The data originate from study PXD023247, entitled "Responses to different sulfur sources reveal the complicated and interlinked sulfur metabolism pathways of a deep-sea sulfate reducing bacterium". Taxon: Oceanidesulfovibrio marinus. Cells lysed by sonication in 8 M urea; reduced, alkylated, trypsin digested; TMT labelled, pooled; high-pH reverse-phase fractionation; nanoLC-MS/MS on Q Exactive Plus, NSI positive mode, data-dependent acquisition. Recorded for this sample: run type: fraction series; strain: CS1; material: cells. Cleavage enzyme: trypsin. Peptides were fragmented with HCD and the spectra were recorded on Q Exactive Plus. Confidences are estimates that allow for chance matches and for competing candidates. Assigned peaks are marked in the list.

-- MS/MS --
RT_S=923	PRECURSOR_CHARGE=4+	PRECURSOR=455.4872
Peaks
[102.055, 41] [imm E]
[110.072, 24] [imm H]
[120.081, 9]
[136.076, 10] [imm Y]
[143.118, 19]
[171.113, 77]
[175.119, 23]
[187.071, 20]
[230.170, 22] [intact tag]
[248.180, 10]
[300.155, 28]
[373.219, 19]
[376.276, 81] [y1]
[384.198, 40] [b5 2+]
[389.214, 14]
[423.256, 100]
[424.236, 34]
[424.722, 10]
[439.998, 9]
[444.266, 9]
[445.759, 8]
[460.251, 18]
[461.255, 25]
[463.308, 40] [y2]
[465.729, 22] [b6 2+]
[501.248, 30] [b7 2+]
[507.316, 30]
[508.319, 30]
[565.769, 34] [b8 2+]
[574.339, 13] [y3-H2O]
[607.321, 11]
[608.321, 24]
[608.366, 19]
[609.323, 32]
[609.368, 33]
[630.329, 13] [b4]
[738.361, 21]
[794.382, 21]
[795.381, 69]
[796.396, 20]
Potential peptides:
#1 (+229.16)-EEAAHYAEPESK(+229.16), 0.99
Molecular formula: C74[13C]8H125N17[15N]2O27 | Matched intensity: 33% | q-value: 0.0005 | Observed mass: 1817.920 Da | Stretches of unproven order: E1-A4, P9-E10